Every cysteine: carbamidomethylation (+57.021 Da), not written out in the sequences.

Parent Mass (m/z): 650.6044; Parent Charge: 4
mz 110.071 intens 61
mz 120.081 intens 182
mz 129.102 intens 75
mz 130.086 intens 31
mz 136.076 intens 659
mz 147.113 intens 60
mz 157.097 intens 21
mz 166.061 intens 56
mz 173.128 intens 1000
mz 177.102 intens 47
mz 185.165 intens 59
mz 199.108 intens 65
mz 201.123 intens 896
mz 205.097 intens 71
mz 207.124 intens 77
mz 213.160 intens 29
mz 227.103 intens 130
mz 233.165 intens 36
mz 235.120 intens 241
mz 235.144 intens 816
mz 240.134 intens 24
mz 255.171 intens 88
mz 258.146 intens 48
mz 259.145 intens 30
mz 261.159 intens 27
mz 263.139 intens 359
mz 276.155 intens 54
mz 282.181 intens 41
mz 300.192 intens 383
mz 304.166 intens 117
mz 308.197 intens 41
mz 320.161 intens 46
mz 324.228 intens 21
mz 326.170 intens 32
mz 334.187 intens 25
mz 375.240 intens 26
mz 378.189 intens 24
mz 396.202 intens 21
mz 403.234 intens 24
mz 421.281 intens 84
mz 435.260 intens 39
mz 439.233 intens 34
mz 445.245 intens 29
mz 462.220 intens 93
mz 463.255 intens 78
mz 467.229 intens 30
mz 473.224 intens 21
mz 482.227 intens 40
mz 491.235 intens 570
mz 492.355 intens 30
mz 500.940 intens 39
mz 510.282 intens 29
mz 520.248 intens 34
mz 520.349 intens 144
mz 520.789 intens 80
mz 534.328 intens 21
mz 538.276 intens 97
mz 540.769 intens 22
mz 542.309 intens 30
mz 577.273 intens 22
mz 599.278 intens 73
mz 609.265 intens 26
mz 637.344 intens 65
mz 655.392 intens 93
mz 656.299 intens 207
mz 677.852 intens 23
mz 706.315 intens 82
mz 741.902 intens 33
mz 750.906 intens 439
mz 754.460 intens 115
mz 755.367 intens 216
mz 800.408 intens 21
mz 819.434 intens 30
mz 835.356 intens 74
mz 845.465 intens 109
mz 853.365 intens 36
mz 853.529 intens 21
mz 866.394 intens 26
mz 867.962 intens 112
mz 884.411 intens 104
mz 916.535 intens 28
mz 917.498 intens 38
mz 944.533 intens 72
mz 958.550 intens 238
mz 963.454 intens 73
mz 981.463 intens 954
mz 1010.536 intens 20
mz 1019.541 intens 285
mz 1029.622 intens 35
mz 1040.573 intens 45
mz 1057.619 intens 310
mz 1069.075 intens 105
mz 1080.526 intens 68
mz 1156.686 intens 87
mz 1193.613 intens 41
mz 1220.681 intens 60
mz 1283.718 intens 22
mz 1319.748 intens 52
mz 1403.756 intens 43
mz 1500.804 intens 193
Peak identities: 147.113 y1, 276.155 y2, 462.220 y4, 599.278 y5, 656.299 y6, 755.367 y7, 378.189 y7++, 884.411 y8, 981.463 y9, 491.235 y9++, 1080.526 y10, 540.769 y10++, 1193.613 y11, 1403.756 y13, 1500.804 y14, 750.906 y14++, 500.940 y14+++, 819.434 y15++, 867.962 y16++, 917.498 y17++, 1019.541 y19++, 1069.075 y20++, 201.123 b2, 300.192 b3, 463.255 b4, 129.102 y1-H2O, 130.086 y1-NH3, 258.146 y2-H2O, 866.394 y8-H2O, 963.454 y9-H2O, 482.227 y9-H2O++, 741.902 y14-H2O++, 1010.536 y19-H2O++, 282.181 b3-H2O, 445.245 b4-H2O, 173.128 a2, 435.260 a4, 157.097 internal VG, 177.102 internal GF-CO, 185.165 internal LV-CO, 199.108 internal PE-CO, 205.097 internal GF, 207.124 internal PH-CO, 213.160 internal LV, 227.103 internal PE, 235.120 internal PH, 235.144 internal VY-CO, 263.139 internal VY, 304.166 internal VGF, 308.197 internal PPI, 320.161 internal YVG, 324.228 internal PIL, 326.170 internal VPE, 334.187 internal VPH, 403.234 internal VGFV, 421.281 internal PPIL, 467.229 internal YVGF, 520.248 internal PEVGH, 520.349 internal PPILV, 542.309 internal PHPPI, 577.273 internal PEVGHG, 655.392 internal PHPPIL, 110.071 imm H, 120.081 imm F, 136.076 imm Y
Peptide call: SLVYVGFVPHPPILVPEVGHGEEK
Conf.: firm
Modifications: none; Theoretical neutral mass: 2598.3846 Da; Share of listed intensity explained: 83%; Backbone bonds with an ion: 19 of 23; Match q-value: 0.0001; Neutral mass: 2598.388 Da

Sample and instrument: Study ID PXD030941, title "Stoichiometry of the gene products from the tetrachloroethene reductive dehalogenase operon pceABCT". Sample source (organism): Dehalobacter restrictus. Proteins were subjected to digestion with trypsin. MS/MS on Orbitrap Exploris 480, fragmentation by HCD.